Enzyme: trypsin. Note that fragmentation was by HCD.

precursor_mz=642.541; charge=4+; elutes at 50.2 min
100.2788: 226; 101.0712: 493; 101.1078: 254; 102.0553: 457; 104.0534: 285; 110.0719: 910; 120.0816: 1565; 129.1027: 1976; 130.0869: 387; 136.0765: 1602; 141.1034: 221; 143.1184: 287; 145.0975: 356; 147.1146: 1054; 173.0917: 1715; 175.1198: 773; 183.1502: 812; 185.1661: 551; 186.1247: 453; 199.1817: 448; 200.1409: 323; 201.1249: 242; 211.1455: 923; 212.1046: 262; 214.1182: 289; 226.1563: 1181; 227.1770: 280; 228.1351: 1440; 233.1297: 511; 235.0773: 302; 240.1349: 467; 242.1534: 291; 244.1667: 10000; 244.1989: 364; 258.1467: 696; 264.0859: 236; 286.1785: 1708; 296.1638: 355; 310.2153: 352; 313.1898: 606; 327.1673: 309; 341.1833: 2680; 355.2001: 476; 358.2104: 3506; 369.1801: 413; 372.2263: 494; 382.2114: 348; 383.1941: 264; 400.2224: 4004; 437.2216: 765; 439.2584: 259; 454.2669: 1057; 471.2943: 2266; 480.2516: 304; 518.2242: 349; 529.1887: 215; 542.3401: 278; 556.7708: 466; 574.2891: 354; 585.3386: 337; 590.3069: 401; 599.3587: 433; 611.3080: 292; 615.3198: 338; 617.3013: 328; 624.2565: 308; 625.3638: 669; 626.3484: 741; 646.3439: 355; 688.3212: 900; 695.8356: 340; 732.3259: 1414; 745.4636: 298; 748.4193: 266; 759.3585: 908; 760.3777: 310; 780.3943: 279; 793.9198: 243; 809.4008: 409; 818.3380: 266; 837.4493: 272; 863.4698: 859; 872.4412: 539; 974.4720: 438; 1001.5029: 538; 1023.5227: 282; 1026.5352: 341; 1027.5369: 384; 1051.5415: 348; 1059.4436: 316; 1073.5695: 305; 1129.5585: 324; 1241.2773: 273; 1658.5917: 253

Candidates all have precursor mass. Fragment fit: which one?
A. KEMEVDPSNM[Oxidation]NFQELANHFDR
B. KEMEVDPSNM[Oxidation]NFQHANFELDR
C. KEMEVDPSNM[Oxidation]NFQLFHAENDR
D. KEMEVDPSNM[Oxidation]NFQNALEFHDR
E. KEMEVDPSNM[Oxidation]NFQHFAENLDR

Option A: KEMEVDPSNM[Oxidation]NFQELANHFDR.

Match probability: 99%
Assigned peaks:
y1 +R 175.12
y3 +FD 437.22
y5 +NH 688.32
y6 +A 759.36
y7 +L 872.44
y8 +E 1001.50
y9 +Q 1129.56
y11^2 +NF 695.84
b2 +KE 258.15
b4 +ME 518.22
b5 +V 617.30
b6 +D 732.33
y9-NH3^2 556.77
b2-H2O 240.13
a1 101.11
immonium Q 101.07
immonium E 102.06
immonium M 104.05
immonium H 110.07
immonium F 120.08